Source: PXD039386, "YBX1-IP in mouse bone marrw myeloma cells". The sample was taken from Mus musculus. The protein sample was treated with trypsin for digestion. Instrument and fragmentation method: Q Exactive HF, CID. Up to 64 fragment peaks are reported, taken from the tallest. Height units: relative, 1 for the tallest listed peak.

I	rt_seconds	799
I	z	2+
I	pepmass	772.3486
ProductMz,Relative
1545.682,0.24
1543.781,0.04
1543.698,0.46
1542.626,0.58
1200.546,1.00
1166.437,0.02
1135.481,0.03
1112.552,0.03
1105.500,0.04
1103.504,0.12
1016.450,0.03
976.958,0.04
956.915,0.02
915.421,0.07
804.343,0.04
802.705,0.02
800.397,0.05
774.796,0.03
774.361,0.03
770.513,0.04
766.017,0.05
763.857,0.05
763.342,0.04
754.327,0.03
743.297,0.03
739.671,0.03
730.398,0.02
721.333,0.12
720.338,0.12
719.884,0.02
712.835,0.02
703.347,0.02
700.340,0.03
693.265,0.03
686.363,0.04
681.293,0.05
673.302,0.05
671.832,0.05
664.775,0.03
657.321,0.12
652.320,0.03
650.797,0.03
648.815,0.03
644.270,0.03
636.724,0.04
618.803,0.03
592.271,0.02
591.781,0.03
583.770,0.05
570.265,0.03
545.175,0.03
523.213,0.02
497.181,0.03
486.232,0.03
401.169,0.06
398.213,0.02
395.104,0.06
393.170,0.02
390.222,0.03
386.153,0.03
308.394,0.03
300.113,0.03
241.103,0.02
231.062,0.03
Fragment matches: y8 (800.397), y9 +D (915.421), y10 +T (1016.450), y11 +S (1103.504), y12 +P (1200.546), y13²⁺ +L (657.321), b2 +DD (231.062), y12-H2O²⁺ (591.781), y12-NH3²⁺ (592.271), y13-NH3²⁺ (648.815), precursor-H2O²⁺ (763.342), precursor (1543.698), int. PSTD (401.169)
Candidate sequences:
1. DDLPSTDDSGSGLHK (strong)
PTMs: none | Molecular formula: C62H98N18O28 | Theoretical neutral mass: 1542.6798 Da | Matched intensity: 44% | Backbone bonds with an ion: 6 of 14 | From protein: Zinc finger SWIM domain-containing protein 8 (Zswim8, Q3UHH1) | Residues: 697-711 | Order not shown by the fragments: D8-K15